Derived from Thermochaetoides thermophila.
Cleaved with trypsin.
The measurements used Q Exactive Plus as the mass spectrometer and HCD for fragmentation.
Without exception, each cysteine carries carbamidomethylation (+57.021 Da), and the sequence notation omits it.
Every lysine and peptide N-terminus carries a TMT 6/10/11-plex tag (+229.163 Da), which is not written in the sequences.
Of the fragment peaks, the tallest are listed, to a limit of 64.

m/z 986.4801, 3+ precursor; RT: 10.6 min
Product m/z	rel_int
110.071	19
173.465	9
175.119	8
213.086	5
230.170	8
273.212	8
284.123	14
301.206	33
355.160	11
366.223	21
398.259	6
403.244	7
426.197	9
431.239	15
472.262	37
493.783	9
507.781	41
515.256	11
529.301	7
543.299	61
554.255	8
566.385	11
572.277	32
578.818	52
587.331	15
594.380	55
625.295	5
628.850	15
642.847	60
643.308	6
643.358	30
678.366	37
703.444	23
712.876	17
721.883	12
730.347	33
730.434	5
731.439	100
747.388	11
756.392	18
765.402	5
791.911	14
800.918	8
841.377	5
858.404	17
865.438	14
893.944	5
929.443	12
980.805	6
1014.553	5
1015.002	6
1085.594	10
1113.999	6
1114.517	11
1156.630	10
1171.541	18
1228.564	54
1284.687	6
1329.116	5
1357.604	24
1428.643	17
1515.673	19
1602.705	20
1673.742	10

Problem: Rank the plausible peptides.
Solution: APPVHPDAAAQASSAEGGQGAQSAGPNER - 99%

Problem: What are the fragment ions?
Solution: {"H immonium": 110.071, "y1": 175.119, "PD internal": 213.086, "tag ion": 230.170, "a1": 273.212, "PDA internal": 284.123, "b1": 301.206, "PDAA internal": 355.160, "b5++": 366.223, "b2": 398.259, "PDAAA internal": 426.197, "PPVH internal": 431.239, "b7++": 472.262, "b8++": 507.781, "y4": 515.256, "b9++": 543.299, "PDAAAQ internal": 554.255, "a4": 566.385, "y5": 572.277, "b10++": 578.818, "b4": 594.380, "b11++": 642.847, "b12++": 678.366, "a5": 703.444, "b13-H2O++": 712.876, "b13++": 721.883, "y7": 730.347, "b5": 731.439, "b14-H2O++": 756.392, "b14++": 765.402, "b15-H2O++": 791.911, "b15++": 800.918, "y8-NH3": 841.377, "y8": 858.404, "b16++": 865.438, "b17++": 893.944, "y9": 929.443, "precursor-NH3+++": 980.805, "b8": 1014.553, "b20++": 1015.002, "b9": 1085.594, "y24++": 1113.999, "y11": 1114.517, "b10": 1156.630, "y12": 1171.541, "y13": 1228.564, "b11": 1284.687, "y28++": 1329.116, "y14": 1357.604, "y15": 1428.643, "y16": 1515.673, "y17": 1602.705, "y18": 1673.742}

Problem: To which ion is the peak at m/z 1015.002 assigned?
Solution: m/z 1015.002: b20++, the first 20 residues (APPVHPDAAAQASSAEGGQG), charge 2+.

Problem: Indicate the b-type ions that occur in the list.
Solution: b1, b2, b4, b5, b7, b8, b9, b10, b11, b12, b13, b14, b15, b16, b17 and b20.